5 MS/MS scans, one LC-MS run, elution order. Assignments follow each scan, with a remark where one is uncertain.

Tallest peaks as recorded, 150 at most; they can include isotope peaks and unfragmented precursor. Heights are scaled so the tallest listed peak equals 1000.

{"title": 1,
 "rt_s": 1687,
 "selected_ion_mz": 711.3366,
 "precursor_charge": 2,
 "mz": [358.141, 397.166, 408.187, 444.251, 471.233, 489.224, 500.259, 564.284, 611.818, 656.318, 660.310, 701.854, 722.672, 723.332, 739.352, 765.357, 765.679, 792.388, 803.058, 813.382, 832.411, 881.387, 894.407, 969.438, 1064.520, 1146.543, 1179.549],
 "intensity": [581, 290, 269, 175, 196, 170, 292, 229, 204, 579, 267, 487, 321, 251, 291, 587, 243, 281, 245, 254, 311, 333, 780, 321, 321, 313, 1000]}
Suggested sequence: EIDGLESNGVSC(pam)K
Match confidence: 70%
Precursor neutral mass: 1420.659 Da
Peak assignments: 397.166 [b4-H2O+], 408.187 [y3+], 564.284 [y5+], 660.310 [y6-H2O+], 765.357 [y7+], 894.407 [y8+], 1064.520 [y10+], 1179.549 [y11+]

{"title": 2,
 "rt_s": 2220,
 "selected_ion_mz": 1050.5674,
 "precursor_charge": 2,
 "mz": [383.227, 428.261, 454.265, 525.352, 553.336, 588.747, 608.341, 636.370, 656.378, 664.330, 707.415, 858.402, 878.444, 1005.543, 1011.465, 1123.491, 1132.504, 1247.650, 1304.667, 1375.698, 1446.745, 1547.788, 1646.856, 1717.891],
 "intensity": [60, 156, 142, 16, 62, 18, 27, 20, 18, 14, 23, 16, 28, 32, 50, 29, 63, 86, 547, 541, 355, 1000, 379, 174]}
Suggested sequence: PLTAAVTAAGGNASYVLDGVPR
Match confidence: 90%
Calculated monoisotopic mass: 2099.1011 Da
Precursor neutral mass: 2099.120 Da
Residues whose order the peaks leave open: P1-A4, G11-A13, S14-V16, L17-D18, G19-R22
Peak assignments: 383.227 [b4+], 428.261 [y4+], 454.265 [b5+], 553.336 [b6+], 636.370 [b7-H2O+], 656.378 [y6+], 707.415 [b8-H2O+], 1005.543 [y9+], 1247.650 [y12+], 1304.667 [y13+], 1375.698 [y14+], 1446.745 [y15+], 1547.788 [y16+], 1646.856 [y17+], 1717.891 [y18+]

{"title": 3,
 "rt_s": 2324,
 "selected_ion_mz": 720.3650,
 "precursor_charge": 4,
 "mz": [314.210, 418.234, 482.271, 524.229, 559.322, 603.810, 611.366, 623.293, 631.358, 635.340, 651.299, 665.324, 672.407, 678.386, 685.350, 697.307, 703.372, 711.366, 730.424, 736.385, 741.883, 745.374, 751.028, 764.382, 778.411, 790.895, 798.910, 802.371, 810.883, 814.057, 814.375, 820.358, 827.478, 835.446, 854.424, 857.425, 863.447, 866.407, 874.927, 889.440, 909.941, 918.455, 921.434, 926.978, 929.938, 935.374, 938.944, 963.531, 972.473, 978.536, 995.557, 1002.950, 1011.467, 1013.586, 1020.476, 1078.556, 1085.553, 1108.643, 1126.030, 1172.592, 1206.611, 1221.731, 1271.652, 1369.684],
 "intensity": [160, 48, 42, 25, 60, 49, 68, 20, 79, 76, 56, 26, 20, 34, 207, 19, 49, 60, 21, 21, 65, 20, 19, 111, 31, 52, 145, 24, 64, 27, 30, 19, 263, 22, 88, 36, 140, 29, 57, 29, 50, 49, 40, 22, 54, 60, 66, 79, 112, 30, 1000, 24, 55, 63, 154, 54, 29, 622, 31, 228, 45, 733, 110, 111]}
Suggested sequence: LVLLGDEVYQQNIYQDERPFISSK with an aluminium ion in place of three protons (+23.958 Da); the site is not settled
Match confidence: 90%
Precursor neutral mass: 2877.431 Da
Peak assignments: 482.271 [y8++], 603.810 [y10++], 635.340 [b6+], 678.386 [y6+], 685.350 [y11++], 736.385 [a7+], 741.883 [y12++], 764.382 [b7+], 798.910 [y13++], 814.057 [y20+++], 854.424 [y14-NH3++], 863.447 [b8+], 889.440 [y22+++], 918.455 [y15-NH3++], 926.978 [y15++], 963.531 [y8+], 1078.556 [y9+], 1206.611 [y10+], 1369.684 [y11+]

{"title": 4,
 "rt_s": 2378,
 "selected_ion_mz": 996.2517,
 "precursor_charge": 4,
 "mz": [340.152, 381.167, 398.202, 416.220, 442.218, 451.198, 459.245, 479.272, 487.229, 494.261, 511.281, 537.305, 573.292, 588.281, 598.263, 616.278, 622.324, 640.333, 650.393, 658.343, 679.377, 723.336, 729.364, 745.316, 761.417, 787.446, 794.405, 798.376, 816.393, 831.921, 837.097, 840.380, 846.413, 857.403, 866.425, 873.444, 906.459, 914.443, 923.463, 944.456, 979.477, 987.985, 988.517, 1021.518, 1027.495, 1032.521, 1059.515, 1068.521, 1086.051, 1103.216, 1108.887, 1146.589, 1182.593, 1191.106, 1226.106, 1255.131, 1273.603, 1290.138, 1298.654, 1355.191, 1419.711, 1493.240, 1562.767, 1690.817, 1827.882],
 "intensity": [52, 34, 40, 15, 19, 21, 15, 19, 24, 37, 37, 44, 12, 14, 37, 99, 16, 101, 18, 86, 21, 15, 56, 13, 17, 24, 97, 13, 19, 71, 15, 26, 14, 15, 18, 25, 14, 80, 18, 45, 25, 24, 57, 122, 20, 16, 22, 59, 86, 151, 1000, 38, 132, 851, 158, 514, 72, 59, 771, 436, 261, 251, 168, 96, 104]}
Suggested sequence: QSISLEPGGQFELSGAPLETLHQTC(cam)AE(me)VNSHLYQVK
Match confidence: 35%
Precursor neutral mass: 3980.978 Da
Peak assignments: 398.202 [b4-H2O+], 416.220 [b4+], 487.229 [int(PGGQF)], 511.281 [b5-H2O+], 537.305 [y4+], 616.278 [int(PGGQFE)], 640.333 [b6-H2O+], 650.393 [y5+], 658.343 [b6+], 787.446 [y6+], 794.405 [y20+++], 837.097 [y22+++], 914.443 [y15++], 979.477 [b10-H2O+], 988.517 [y8+], 1021.518 [y17++], 1086.051 [y18++], 1108.887 [y30+++], 1146.589 [b22++], 1182.593 [y20-NH3++], 1191.106 [y20++], 1255.131 [y22++], 1273.603 [b12+], 1290.138 [y23-NH3++], 1298.654 [y23++], 1355.191 [y24++], 1419.711 [y25++], 1493.240 [y26++], 1562.767 [y13+], 1690.817 [y14+], 1827.882 [y15+]

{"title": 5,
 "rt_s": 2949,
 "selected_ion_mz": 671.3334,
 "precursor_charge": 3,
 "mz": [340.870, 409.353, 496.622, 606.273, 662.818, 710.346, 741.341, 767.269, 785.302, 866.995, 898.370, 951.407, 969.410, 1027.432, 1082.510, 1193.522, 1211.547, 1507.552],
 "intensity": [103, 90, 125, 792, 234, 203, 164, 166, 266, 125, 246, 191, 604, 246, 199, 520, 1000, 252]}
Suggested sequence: LASASSVEEALEIAQAALQS, carrying an aluminium ion in place of three protons (+23.958 Da) at an undetermined site
Match confidence: 40%
Precursor neutral mass: 2010.978 Da
Peak assignments: 898.370 [b9+], 951.407 [b10-H2O+], 969.410 [b10+], 1082.510 [b11+], 1193.522 [b12-H2O+], 1211.547 [b12+]

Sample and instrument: Taxon: Arabidopsis thaliana. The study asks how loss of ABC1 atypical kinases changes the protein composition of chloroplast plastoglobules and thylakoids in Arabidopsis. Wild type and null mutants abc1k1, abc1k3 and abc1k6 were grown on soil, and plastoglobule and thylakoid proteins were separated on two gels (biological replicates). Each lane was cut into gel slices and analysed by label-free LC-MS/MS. Thylakoids pelleted from leaf homogenate; plastoglobules released by sonication and floated on sucrose, lyophilized; SDS-PAGE, lanes cut into 7 or 9 slices, in-gel trypsin digestion; label-free nano-LC-MS/MS on Q Exactive. Experimental condition: strain: Col-0; time: 2.5 weeks growth; medium: soil, 16 hour photoperiod. Digest: trypsin. Instrument of acquisition: Q Exactive.